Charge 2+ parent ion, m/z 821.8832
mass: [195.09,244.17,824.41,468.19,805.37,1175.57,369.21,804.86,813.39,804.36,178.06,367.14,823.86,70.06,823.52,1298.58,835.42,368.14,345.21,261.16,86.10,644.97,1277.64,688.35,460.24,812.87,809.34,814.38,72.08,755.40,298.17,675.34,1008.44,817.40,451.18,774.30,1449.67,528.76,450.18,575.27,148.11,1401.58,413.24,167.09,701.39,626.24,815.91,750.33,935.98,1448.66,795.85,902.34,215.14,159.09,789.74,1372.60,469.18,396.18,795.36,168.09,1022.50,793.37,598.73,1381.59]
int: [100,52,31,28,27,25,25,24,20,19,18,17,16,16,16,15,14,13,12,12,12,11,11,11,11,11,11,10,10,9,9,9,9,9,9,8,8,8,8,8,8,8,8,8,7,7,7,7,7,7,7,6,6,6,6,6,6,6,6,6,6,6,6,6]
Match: GHGDTPGWFLDDTPK
ID confidence: 0.90
Alternatives: n/a
Mods: none | Error: +5.8 ppm | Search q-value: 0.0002 | Residues whose order the peaks leave open: G3-D4, P6-W8, P14-K15
Interpreted peaks:
ion	m/z
imm. P	70.06
imm. L/I	86.10
imm. W	159.09
a2	167.09
b2	195.09
y2	244.17
int FL	261.16
y3	345.21
b4	367.14
b5-18	450.18
y4	460.24
b5	468.19
y5	575.27
y6	688.35
y14(2+)	793.37
p-18(2+)	812.87
y7-18	817.40
y7	835.42
y10	1175.57
b13-18	1381.59
y13	1448.66
y13 13C	1449.67

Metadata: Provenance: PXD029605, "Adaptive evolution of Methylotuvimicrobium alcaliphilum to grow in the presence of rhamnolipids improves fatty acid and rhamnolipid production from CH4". The sample was obtained from Methylotuvimicrobium alcaliphilum 20Z. Sample details: material: cells; medium: Pi medium with methane. Enzyme used for proteolysis: trypsin. MS used: 6550 iFunnel Q-TOF LC/MS.